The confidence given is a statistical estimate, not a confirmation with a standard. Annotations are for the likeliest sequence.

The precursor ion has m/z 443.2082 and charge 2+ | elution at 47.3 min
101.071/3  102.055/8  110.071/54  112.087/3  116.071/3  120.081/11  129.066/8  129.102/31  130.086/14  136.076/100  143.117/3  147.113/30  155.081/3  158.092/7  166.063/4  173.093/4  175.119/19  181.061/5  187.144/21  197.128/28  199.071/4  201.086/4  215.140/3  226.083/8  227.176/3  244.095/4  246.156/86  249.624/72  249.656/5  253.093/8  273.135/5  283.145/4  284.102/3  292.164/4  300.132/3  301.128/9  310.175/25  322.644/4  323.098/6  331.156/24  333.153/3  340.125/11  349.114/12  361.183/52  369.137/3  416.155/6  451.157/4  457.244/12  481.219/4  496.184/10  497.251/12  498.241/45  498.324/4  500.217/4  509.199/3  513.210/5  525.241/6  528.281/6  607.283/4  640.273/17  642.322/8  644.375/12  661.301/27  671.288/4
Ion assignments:
a1	102.055
imm F	120.081
y1-H2O	129.102
y1-NH3	130.086
imm Y	136.076
y1	147.113
b2-H2O	226.083
b2	244.095
y2-H2O	292.164
NNA internal	300.132
y2	310.175
b3-H2O	340.125
y3	457.244
y4	528.281
y5	642.322
Top hit: ENNAFYK, very high
Mods: none | Matched intensity: 30% | From protein: Cytochrome B translational activator CBS2 (CBS2, P14905) | Residues: 207-213 | Protein's organism: Saccharomyces cerevisiae | Order not shown by the fragments: E1-N2

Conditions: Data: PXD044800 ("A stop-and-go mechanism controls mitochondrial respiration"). Organism: Saccharomyces cerevisiae. Cleavage enzyme: trypsin. The mass spectrometer was Orbitrap Exploris 480.